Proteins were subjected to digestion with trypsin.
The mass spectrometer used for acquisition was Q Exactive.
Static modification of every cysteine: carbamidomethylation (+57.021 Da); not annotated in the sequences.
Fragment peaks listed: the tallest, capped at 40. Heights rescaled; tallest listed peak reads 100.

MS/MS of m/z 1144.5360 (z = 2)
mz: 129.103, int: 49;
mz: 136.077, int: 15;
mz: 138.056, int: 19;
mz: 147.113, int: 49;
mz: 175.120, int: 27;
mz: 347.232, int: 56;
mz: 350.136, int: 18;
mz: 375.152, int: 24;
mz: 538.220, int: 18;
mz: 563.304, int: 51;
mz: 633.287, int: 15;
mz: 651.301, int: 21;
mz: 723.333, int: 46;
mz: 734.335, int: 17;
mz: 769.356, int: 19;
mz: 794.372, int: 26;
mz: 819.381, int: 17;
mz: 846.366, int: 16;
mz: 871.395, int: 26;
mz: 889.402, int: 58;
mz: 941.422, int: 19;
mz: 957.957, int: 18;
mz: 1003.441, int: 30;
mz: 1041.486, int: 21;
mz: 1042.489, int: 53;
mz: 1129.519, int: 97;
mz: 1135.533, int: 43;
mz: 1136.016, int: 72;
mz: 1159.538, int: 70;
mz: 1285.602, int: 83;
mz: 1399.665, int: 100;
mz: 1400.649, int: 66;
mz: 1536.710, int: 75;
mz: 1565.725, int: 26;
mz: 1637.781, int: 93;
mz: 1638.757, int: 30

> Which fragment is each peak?
147.11,y1+
347.23,y3+
563.30,y5+
723.33,y6+
794.37,y7+
1042.49,y9+
1129.52,y10+
1285.60,y12+
1399.67,y13+
1536.71,y14+
1637.78,y15+
819.38,y15++
375.15,b4+
538.22,b5+
651.30,b6+
889.40,b8+
1003.44,b9+
1159.54,b11+
1565.73,b15+
129.10,y1-H2O+
1041.49,y19-H2O++
633.29,b6-H2O+
734.34,b7-H2O+
871.40,b8-H2O+
1135.53,prec-H2O++
1136.02,prec-NH3++
350.14,GEY internal
136.08,immonium Y

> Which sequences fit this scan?
TSGEYLTHNGVSTFACSETVK (0.99)

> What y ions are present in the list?
y1, y3, y5, y6, y7, y9, y10, y12, y13, y14 and y15.

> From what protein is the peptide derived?
2,3-bisphosphoglycerate-independent phosphoglycerate mutase 1 (PGM1, O04499), residues 340 to 360.

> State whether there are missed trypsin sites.
The peptide contains none.

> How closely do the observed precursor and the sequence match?
The deviation from the calculated m/z of 1144.5286 is +6.5 ppm.